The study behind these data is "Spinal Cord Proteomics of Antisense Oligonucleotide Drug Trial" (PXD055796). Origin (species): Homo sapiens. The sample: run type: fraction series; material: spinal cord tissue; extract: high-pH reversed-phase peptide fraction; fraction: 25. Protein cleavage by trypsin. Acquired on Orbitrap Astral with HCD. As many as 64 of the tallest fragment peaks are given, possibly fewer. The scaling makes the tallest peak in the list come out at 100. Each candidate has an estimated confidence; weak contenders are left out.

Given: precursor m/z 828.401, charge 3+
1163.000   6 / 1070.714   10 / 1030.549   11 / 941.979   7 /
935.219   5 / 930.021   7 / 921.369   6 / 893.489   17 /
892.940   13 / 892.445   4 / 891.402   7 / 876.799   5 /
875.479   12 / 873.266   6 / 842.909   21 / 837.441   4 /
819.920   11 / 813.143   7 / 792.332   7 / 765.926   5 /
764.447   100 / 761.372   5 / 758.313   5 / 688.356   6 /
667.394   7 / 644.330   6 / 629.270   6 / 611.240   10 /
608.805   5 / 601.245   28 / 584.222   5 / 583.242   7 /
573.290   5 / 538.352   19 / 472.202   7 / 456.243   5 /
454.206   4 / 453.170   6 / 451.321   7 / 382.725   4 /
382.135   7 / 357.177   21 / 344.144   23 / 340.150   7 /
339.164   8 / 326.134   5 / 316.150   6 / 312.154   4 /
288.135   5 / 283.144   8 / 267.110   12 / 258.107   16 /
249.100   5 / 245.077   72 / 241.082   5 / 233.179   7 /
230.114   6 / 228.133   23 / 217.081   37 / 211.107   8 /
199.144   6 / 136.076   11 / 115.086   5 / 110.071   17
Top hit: DEVQEVVYFSAADHEPESK[TMTpro], very high
Mods: a TMTpro tag on K19
Explained intensity: 76%
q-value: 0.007
Protein's organism: Homo sapiens
Residues the ladder does not order: D1-E2, F9-S10
Ion assignments:
1163.000   6 (unknown) / 1070.714   10 (unknown) / 1030.549   11 (y6) / 941.979   7 (y14++) /
935.219   5 (unknown) / 930.021   7 (unknown) / 921.369   6 (unknown) / 893.489   17 (y5) /
892.940   13 (unknown) / 892.445   4 (y13++) / 891.402   7 (unknown) / 876.799   5 (unknown) /
875.479   12 (y5-H2O) / 873.266   6 (unknown) / 842.909   21 (y12++) / 837.441   4 (unknown) /
819.920   11 (unknown) / 813.143   7 (unknown) / 792.332   7 (unknown) / 765.926   5 (unknown) /
764.447   100 (y4) / 761.372   5 (y11++) / 758.313   5 (unknown) / 688.356   6 (unknown) /
667.394   7 (y3) / 644.330   6 (y9++) / 629.270   6 (unknown) / 611.240   10 (unknown) /
608.805   5 (y8++) / 601.245   28 (b5) / 584.222   5 (b5-NH3) / 583.242   7 (b5-H2O) /
573.290   5 (y7++) / 538.352   19 (y2) / 472.202   7 (b4) / 456.243   5 (internal VQEV) /
454.206   4 (unknown) / 453.170   6 (internal ADHE) / 451.321   7 (y1) / 382.725   4 (y4++) /
382.135   7 (internal DHE) / 357.177   21 (internal EVQ) / 344.144   23 (b3) / 340.150   7 (unknown) /
339.164   8 (internal EVQ-H2O) / 326.134   5 (b3-H2O) / 316.150   6 (a3) / 312.154   4 (unknown) /
288.135   5 (unknown) / 283.144   8 (unknown) / 267.110   12 (internal HE) / 258.107   16 (internal QE) /
249.100   5 (internal HE-H2O) / 245.077   72 (b2) / 241.082   5 (unknown) / 233.179   7 (unknown) /
230.114   6 (internal SAA) / 228.133   23 (internal VQ) / 217.081   37 (a2) / 211.107   8 (unknown) /
199.144   6 (internal VV) / 136.076   11 (imm(Y)) / 115.086   5 (unknown) / 110.071   17 (imm(H))